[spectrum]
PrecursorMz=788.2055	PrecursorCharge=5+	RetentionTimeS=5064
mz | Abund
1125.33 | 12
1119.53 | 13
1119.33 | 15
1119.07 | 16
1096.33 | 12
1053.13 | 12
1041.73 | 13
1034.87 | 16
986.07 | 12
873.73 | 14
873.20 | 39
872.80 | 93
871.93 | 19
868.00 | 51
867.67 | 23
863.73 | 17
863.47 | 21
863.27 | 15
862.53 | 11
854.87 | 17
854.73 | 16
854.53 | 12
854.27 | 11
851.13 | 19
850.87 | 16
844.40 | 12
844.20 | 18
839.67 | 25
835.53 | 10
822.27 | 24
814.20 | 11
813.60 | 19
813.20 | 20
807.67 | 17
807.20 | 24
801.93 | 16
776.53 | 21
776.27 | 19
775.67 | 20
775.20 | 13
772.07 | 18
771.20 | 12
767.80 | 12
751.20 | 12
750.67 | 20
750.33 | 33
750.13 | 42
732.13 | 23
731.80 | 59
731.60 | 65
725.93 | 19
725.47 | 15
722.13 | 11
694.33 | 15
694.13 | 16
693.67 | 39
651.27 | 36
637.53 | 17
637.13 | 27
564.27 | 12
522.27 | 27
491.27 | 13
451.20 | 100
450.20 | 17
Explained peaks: no ion series assigned
Rank 1: unassigned
Neutral mass: 3935.991 Da

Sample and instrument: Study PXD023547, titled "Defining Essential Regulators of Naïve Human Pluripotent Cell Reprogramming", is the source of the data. Biological source: Homo sapiens. The sample: material: pluripotent stem cell chromatin; extract: anti-PCGF3+5 chromatin immunoprecipitation (RIME). Digestion enzyme: trypsin. Instrument used: Orbitrap Fusion Lumos. Fragmentation used: CID. Fragments were measured at unit resolution, so match them within 0.5 m/z.